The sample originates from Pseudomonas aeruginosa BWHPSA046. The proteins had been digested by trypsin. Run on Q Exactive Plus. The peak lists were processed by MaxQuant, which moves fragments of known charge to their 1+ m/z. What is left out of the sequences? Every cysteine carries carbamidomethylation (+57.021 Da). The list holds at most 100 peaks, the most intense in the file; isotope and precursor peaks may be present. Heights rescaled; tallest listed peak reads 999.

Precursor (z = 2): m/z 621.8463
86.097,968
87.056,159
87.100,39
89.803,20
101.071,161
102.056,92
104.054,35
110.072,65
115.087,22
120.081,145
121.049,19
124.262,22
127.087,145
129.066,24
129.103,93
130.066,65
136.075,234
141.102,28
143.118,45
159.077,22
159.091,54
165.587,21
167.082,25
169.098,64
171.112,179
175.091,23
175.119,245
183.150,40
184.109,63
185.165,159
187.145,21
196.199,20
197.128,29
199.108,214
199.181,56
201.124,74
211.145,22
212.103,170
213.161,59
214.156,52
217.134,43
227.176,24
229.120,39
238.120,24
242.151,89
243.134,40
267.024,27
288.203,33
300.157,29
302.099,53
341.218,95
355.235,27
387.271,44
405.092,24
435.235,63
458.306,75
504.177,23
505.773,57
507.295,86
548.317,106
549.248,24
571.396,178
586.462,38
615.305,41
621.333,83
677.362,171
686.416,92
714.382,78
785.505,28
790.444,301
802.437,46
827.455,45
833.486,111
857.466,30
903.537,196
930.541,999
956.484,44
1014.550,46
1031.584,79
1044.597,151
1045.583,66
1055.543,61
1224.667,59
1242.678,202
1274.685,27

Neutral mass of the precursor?
1241.678 Da = 2 × (m/z − 1.00728).

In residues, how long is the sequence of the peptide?
Length: 11 residues.

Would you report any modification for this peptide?
Nope.

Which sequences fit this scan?
TPNPFDLAVLR
Confidence in the match: 99%

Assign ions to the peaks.
86.097 (L/I immonium); 87.056 (N immonium); 87.100 (L/I immonium iso1); 120.081 (F immonium); 171.112 (a2); 175.119 (y1); 184.109 (int(PN-CO)); 185.165 (int(VL-CO)); 199.108 (b2); 201.124 (int(DL-CO)); 212.103 (int(PN)); 213.161 (int(VL)); 229.120 (int(DL)); 288.203 (y2); 300.157 (int(DLA)); 387.271 (y3); 458.306 (y4); 571.396 (y5); 686.416 (y6); 833.486 (y7); 930.541 (y8); 1242.678 (parent)

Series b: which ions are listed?
b2.